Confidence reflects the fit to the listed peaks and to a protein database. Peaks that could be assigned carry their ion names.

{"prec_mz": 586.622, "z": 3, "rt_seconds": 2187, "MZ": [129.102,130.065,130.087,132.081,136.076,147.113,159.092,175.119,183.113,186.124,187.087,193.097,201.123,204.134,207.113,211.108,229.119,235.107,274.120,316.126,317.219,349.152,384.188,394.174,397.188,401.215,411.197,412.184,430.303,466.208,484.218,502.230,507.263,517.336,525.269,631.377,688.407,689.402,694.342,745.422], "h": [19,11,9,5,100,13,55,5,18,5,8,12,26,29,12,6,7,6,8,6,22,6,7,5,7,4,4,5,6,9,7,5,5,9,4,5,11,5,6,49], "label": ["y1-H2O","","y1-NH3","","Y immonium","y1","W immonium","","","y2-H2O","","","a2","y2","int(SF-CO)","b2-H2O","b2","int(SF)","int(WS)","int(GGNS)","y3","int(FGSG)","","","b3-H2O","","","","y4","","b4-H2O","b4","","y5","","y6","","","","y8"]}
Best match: EVWSFGSGYGGNSLLGK
Chance of being right: 99%
Modifications: none
Theoretical neutral mass: 1756.8420 Da
Bond coverage: 9 of 16
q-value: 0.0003
Order not fixed by the main ion series: E1-V2, W3-S4, F5-Y9

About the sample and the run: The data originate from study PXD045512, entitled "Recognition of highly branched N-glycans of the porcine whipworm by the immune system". Source species: Trichuris suis. The study characterises N-glycans of the porcine whipworm Trichuris suis and tests their recognition by lectins, C-reactive protein and infected pig sera using a natural glycan microarray. The deposited LC-MS/MS run is a proteomic identification of a selected SDS-PAGE gel band from worm material. The protease used was trypsin. Acquired on Q Exactive.